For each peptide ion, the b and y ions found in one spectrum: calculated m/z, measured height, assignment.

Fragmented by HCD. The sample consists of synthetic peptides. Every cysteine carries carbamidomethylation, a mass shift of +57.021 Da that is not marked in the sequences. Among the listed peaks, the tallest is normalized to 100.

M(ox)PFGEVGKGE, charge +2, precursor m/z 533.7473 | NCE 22
245.095 100 = b2+; 675.331 81 = y7+; 390.198 74 = y4+; 460.221 66 = b9++; 460.230 66 = y9++; 489.267 60 = y5+; 205.082 59 = y2+; 392.164 57 = b3+; 822.399 53 = y8+; 431.710 34 = b8++
411.703 34 = y8++; 677.296 24 = b6+; 578.228 23 = b5+; 919.452 20 = y9+; 734.318 18 = b7+; 862.413 18 = b8+; 148.060 17 = y1+; 618.309 16 = y6+; 333.177 16 = y3+; 449.185 9 = b4+
309.658 3 = y6++

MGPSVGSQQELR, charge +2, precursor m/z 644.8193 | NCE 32
817.416 100 = y7+; 550.788 27 = y10++; 916.485 26 = y8+; 1003.517 23 = y9+; 760.395 15 = y6+; 175.119 10 = y1+; 1157.591 8 = y11+; 288.203 7 = y2+; 579.299 7 = y11++; 673.363 6 = y5+
1100.569 5 = y10+; 545.304 4 = y4+; 286.122 4 = b3+; 472.222 3 = b5+; 417.246 3 = y3+; 189.069 3 = b2+; 373.154 2 = b4+; 458.746 1 = y8++

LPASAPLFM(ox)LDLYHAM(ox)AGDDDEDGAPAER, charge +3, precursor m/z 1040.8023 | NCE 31
600.310 100 = y6+; 211.144 60 = b2+; 440.250 44 = b5+; 282.181 36 = b3+; 844.380 34 = y8+; 175.119 33 = y1+; 472.251 30 = y4+; 369.213 26 = b4+; 959.406 20 = y9+; 1246.482 19 = y12+
715.337 16 = y7+; 1074.433 15 = y10+; 836.829 13 = y16++; 1317.519 12 = y13+; 1535.591 12 = y15+; 1464.554 10 = y14+; 1162.476 8 = y21++; 1420.113 8 = y26++; 537.303 7 = b6+; 902.444 7 = b16++
1189.460 7 = y11+; 1672.650 7 = y16+; 974.903 7 = y18++; 1236.010 7 = y22++; 1172.602 6 = b11+; 543.289 6 = y5+

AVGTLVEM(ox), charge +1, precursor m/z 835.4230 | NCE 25
442.266 100 = b5+; 541.334 85 = b6+; 394.164 48 = y3+; 670.377 46 = b7+; 295.096 42 = y2+; 665.317 34 = y6+; 166.053 26 = y1+; 507.248 23 = y4+; 329.182 20 = b4+; 608.296 8 = y5+
764.386 4 = y7+; 171.113 3 = b2+; 228.134 2 = b3+

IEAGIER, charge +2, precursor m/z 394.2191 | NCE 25
545.304 100 = y5+; 674.347 38 = y6+; 243.134 33 = b2+; 474.267 15 = y4+; 175.119 4 = y1+; 304.162 3 = y2+; 314.171 2 = b3+; 417.246 2 = y3+; 371.193 1 = b4+; 273.156 1 = y5++
237.637 1 = y4++; 337.677 1 = y6++; 484.277 1 = b5+

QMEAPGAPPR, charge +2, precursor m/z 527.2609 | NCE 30
594.336 100 = y6+; 297.672 40 = y6++; 794.416 35 = y8+; 369.224 30 = y3+; 665.373 23 = y7+; 497.283 11 = y5+; 260.106 9 = b2+; 389.149 7 = b3+; 175.119 6 = y1+; 925.456 5 = y9+
333.190 4 = y7++; 440.262 3 = y4+; 460.186 2 = b4+; 272.172 1 = y2+

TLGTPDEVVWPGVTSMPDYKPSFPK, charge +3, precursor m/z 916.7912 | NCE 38
575.319 100 = y5+; 215.139 77 = b2+; 244.166 64 = y2+; 1078.557 56 = y9+; 272.160 45 = b3+; 866.477 24 = y7+; 1650.820 17 = y15+; 539.782 14 = y9++; 391.234 13 = y3+; 703.414 13 = y6+
373.208 11 = b4+; 147.113 10 = y1+; 1397.677 9 = y12+; 1296.629 9 = y11+; 825.913 8 = y15++; 478.266 7 = y4+; 1209.597 7 = y10+; 699.342 6 = y12++; 981.504 6 = y8+; 1553.767 5 = y14+
1252.621 4 = b12+; 777.387 3 = y14++; 1098.547 3 = b10+; 605.302 3 = y10++; 1836.899 3 = y16+

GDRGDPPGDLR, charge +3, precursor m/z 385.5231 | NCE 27
501.205 100 = b5+; 557.304 80 = y5+; 288.203 70 = y2+; 460.251 47 = y4+; 299.633 41 = b6++; 598.258 36 = b6+; 279.156 15 = y5++; 327.682 15 = y6++; 175.119 10 = y1+; 251.106 9 = b5++
329.157 7 = b3+; 654.357 6 = y6+; 403.230 5 = y3+; 348.159 4 = b7++; 173.056 1 = b2+

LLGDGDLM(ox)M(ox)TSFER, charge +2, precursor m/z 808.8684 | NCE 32
175.119 100 = y1+; 227.175 79 = b2+; 786.345 58 = y6+; 639.310 57 = y5+; 538.262 57 = y4+; 933.380 48 = y7+; 1390.561 45 = y12+; 451.230 36 = y3+; 1218.513 22 = y10+; 1046.464 21 = y8+
304.162 17 = y2+; 284.197 17 = b3+; 695.784 15 = y12++; 752.326 14 = y13++; 399.224 14 = b4+; 571.272 11 = b6+; 609.760 10 = y10++; 523.736 10 = y8++; 467.194 10 = y7++; 1161.491 9 = y9+
1333.540 8 = y11+; 667.274 8 = y11++

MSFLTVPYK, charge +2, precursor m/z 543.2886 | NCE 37
407.229 100 = y3+; 310.176 14 = y2+; 147.113 14 = y1+; 720.429 12 = y6+; 607.345 11 = y5+; 219.080 11 = b2+; 506.297 8 = y4+; 867.497 6 = y7+; 954.529 6 = y8+; 366.148 3 = b3+

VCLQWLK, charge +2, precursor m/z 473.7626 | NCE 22
687.419 100 = y5+; 847.449 55 = y6+; 260.106 53 = b2+; 424.228 25 = y6++; 574.335 18 = y4+; 147.113 13 = y1+; 446.276 9 = y3+; 373.190 6 = b3+; 800.412 6 = b6+; 260.197 5 = y2+
501.249 3 = b4+

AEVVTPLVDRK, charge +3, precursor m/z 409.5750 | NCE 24
364.227 100 = y6++; 414.751 97 = y7++; 727.446 80 = y6+; 513.819 77 = y9++; 201.087 75 = b2+; 464.285 35 = y8++; 828.494 32 = y7+; 517.309 24 = y4+; 578.340 18 = y10++; 630.393 11 = y5+
303.214 9 = y2+; 418.241 9 = y3+; 300.155 6 = b3+; 500.271 6 = b5+; 147.113 5 = y1+; 927.562 4 = y8+; 152.111 3 = y2++; 315.700 3 = y5++; 597.324 2 = b6+; 399.224 2 = b4+
259.158 2 = y4++